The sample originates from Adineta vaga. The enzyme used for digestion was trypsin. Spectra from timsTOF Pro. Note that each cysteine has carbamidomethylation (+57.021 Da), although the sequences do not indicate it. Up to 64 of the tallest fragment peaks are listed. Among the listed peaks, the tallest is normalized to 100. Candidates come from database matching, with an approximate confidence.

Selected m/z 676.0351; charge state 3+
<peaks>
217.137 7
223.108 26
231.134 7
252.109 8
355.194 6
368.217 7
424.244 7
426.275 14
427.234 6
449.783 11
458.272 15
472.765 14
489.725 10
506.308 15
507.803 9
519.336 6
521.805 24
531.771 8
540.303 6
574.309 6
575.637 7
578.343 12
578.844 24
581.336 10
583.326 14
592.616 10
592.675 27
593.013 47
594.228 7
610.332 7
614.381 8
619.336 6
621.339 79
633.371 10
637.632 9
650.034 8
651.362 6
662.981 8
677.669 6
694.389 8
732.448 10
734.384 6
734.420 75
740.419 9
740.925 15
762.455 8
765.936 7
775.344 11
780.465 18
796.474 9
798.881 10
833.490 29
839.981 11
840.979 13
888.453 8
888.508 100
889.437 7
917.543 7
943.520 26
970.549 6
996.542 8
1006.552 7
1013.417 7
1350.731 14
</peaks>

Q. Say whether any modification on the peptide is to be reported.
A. None.

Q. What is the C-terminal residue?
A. Arginine, symbol R.

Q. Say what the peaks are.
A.
| m/z | ion |
|---|---|
| 506.308 | y4 |
| 621.339 | y5 |
| 734.420 | y6 |
| 833.490 | y7 |
| 996.542 | y8 |
| 1350.731 | y12 |
| 796.474 | y14++ |
| 839.981 | y15++ |
| 888.508 | y16++ |
| 592.675 | y16+++ |
| 943.520 | b9 |
| 694.389 | b13-H2O++ |
| 223.108 | a2 |
| 426.275 | internal PSLK |
| 593.013 | y16+++ M+1 |

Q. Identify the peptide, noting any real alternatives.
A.
  SYPSLKPLGSYVLDFIAR | 99%